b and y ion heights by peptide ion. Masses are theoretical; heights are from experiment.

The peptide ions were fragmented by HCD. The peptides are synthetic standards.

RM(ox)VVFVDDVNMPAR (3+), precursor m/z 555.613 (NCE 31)
175.119 20 y1
246.156 2 y2
251.644 4 b4++
343.209 49 y3
403.212 11 b3
474.249 23 y4
502.281 40 b4
588.292 100 y5
649.349 74 b5
687.361 18 y6
748.417 17 b6
802.388 14 y7
863.444 11 b7
917.415 37 y8
978.471 51 b8

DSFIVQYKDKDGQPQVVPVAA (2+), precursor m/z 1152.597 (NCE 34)
161.092 6 y2
203.066 6 b2
260.160 7 y3
350.135 98 b3
357.213 100 y4
456.282 19 y5
463.219 86 b4
562.287 29 b5
662.349 2 y13++
690.346 8 b6
762.870 2 b13++
780.461 7 y8
811.396 2 b14++
853.409 8 b7
875.426 8 b15++
924.960 10 b16++
974.494 9 b17++
1072.555 1 b19++
1096.531 7 b9
1224.626 2 b10
1339.653 2 b11
1524.733 2 b13

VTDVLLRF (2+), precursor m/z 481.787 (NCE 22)
166.086 19 y1
201.123 44 b2
316.150 16 b3
322.187 7 y2
399.248 10 b7++
415.219 8 b4
432.253 5 y7++
435.271 18 y3
528.303 5 b5
548.355 33 y4
647.424 14 y5
762.451 100 y6
797.488 8 b7
863.499 36 y7

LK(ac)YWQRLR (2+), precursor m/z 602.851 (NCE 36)
175.119 71 y1
284.197 100 b2
288.203 7 y2
447.260 20 b3
461.256 21 y6++
546.309 33 y7++
572.363 7 y4
917.499 34 b6
921.505 28 y6
1030.583 9 b7

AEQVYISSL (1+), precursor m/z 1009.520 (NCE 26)
201.087 6 b2
219.134 2 y2
306.166 12 y3
329.146 66 b3
419.250 3 y4
428.214 74 b4
582.313 21 y5
591.277 100 b5
681.382 4 y6
704.361 65 b6
791.393 20 b7
809.440 3 y7
878.425 7 b8

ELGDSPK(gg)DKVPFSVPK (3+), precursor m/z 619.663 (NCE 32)
147.113 12 y1
243.134 7 b2
244.166 100 y2
337.697 25 y6++
343.234 4 y3
430.266 5 y4
577.334 8 y5
629.861 6 y10++
674.387 59 y6
678.388 48 y11++
721.904 31 y12++
773.456 6 y7
779.417 8 y13++
807.928 51 y14++
864.470 4 y15++
901.551 4 y8
1016.578 8 y9

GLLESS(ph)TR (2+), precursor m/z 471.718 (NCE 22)
171.113 37 b2
175.119 4 y1
276.167 8 y2
284.197 36 b3
386.665 100 y6++
413.239 10 b4
443.165 6 y3
530.197 41 y4
659.240 63 y5
772.324 88 y6

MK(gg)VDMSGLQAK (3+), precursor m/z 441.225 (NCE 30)
147.113 14 y1
218.150 23 y2
230.150 4 y4++
258.661 1 y5++
294.644 5 b4++
302.177 6 y6++
346.208 23 y3
374.186 18 b2
403.680 1 b6++
459.293 25 y4
473.254 9 b3
516.314 99 y5
588.281 47 b4
595.814 2 y10++
603.346 100 y6
719.321 20 b5
734.387 9 y7
849.413 8 y8
863.375 5 b7
948.482 3 y9

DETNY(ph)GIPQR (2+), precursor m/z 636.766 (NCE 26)
175.119 4 y1
245.077 12 b2
303.178 2 y2
346.124 4 b3
400.230 100 y3
460.167 2 b4
464.208 3 y7++
513.314 3 y4
514.732 24 y8++
570.336 21 y5
703.197 9 b5
760.219 7 b6
813.365 12 y6
873.303 8 b7
927.408 13 y7
1028.456 9 y8

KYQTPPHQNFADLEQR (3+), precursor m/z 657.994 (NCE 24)
175.119 8 y1
292.166 10 b2
303.178 33 y2
420.224 9 b3
426.722 19 b7++
432.220 6 y3
490.751 35 b8++
521.272 12 b4
545.304 25 y4
547.773 28 b9++
560.773 12 y9++
618.325 7 b5
621.307 23 b10++
629.302 8 y10++
656.825 11 b11++
660.331 18 y5
677.829 7 y11++
714.339 19 b12++
726.355 100 y12++
731.368 29 y6
770.881 4 b13++
776.879 37 y13++
835.402 24 b14++
840.908 22 y14++
852.436 24 b7
878.437 19 y7
899.431 4 b15++
922.440 72 y15++
992.480 32 y8
1120.538 14 y9
1354.650 3 y11

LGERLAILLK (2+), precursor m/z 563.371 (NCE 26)
147.113 48 y1
260.197 46 y2
373.281 12 y3
377.235 8 b7++
413.797 4 y7++
433.777 19 b8++
490.319 2 b9++
640.378 7 b6
670.486 3 y6
753.462 40 b7
866.546 100 b8
979.630 84 b9

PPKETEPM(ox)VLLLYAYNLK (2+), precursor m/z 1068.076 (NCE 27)
260.197 15 y2
323.208 22 b3
374.240 35 y3
452.250 19 b4
537.303 39 y4
553.298 19 b5
608.340 37 y5
626.336 21 b11++
682.341 100 b6
682.878 25 b12++
764.410 9 b13++
771.404 35 y6
799.929 29 b14++
884.488 8 y7
938.482 28 b16++
971.024 20 y16++
995.024 31 b17++
1019.550 40 y17++
1025.497 12 b9
1110.656 11 y9
1138.581 14 b10
1251.665 19 b11
1364.749 13 b12
1453.812 38 y12
1527.813 20 b13
1582.855 11 y13
1683.903 9 y14